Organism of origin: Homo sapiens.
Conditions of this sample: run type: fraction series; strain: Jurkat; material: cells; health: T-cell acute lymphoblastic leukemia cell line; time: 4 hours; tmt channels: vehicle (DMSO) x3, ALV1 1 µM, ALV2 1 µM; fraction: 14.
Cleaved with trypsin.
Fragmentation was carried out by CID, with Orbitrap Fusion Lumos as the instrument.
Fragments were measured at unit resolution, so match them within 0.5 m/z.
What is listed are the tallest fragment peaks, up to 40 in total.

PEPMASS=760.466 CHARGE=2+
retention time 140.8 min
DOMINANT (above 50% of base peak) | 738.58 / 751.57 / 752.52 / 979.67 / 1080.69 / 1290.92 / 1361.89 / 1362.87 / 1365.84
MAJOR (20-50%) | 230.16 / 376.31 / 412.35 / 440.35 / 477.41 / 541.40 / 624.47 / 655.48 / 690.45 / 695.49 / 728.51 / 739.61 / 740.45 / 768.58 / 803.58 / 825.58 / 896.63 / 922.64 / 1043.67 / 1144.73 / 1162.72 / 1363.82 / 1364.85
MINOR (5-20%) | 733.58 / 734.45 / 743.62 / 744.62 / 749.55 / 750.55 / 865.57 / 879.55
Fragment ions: 376.31 (y(1)), 477.41 (y(2)), 624.47 (y(3)), 695.49 (y(4)), 752.52 (y(5)), 865.57 (y(6)), 922.64 (y(7)), 979.67 (y(8)), 1080.69 (y(9)), 440.35 (b(2)), 541.40 (b(3)), 655.48 (b(5)), 768.58 (b(6)), 825.58 (b(7)), 896.63 (b(8)), 1043.67 (b(9)), 1144.73 (b(10)), 750.55 (b(6)-H2O), 879.55 (b(8)-NH3), 412.35 (a(2)), 751.57 (p-H2O++)
Top candidate: (tmt)-PITGGLGAFTK(tmt)
ID confidence: 0.99
Explained intensity: 53%; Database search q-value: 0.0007; Taxon: Homo sapiens; Neutral mass: 1518.917 Da